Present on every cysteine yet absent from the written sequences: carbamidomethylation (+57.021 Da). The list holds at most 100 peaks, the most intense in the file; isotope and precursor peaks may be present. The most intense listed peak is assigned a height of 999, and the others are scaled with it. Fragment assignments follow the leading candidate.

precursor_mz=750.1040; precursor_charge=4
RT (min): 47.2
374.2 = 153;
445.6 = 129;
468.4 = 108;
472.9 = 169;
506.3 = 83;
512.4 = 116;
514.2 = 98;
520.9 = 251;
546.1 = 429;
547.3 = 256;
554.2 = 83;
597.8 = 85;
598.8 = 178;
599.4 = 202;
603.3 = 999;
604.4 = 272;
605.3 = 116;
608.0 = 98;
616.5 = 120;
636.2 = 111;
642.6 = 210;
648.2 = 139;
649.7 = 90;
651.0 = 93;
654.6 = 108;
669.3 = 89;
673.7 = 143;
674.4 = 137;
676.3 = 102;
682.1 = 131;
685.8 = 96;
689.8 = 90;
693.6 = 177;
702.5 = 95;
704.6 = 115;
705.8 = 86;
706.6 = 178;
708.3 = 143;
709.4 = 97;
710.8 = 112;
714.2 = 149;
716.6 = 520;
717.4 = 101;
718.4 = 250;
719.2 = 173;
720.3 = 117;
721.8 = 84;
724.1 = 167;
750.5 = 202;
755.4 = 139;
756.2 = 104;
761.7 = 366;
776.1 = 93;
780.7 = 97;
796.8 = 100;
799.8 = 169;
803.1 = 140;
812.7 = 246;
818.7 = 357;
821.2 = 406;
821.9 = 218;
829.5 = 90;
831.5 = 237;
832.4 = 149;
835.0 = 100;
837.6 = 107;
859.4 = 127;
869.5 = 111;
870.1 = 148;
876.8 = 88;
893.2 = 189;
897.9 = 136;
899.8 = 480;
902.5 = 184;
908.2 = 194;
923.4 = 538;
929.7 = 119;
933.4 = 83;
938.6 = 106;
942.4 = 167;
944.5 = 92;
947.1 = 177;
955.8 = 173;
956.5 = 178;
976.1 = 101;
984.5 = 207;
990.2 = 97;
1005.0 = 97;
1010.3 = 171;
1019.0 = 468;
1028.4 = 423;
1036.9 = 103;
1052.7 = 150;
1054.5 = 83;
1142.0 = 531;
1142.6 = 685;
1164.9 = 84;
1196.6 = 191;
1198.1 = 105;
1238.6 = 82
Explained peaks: y4 at 374.2, y6 at 546.1, y7 at 603.3, y7 M+1 at 604.4, y8 at 716.6, b16(2+) at 821.2, y9 at 831.5, y9 M+1 at 832.4, b17(2+) at 869.5, y10 at 944.5, b19(2+) at 955.8, b23(2+) at 1142.0, b12 at 1196.6, b24(2+) at 1198.1
Suggested sequence: LQAALDNEAGGRPAM[Oxidation]EPGN[Deamidated]GSLDLGGDAAGR, 90%
Modified residues: oxidation on M15 and deamidation on N19
Chemical formula: C121H197N39O48S
Precursor mass error: -0.8 ppm
Explained intensity: 24%
Bond coverage: 10 of 30
Measured neutral mass: 2996.387 Da
Order taken from the database: L1-R12, P13-E16, G18-N19, G20-S21, G26-D27, A28-R31

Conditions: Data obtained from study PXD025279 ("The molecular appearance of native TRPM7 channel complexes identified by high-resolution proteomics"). The protein sample was treated with trypsin for digestion. The peptides were measured on LTQ Orbitrap Elite. Fragment m/z values are accurate only to about 0.5.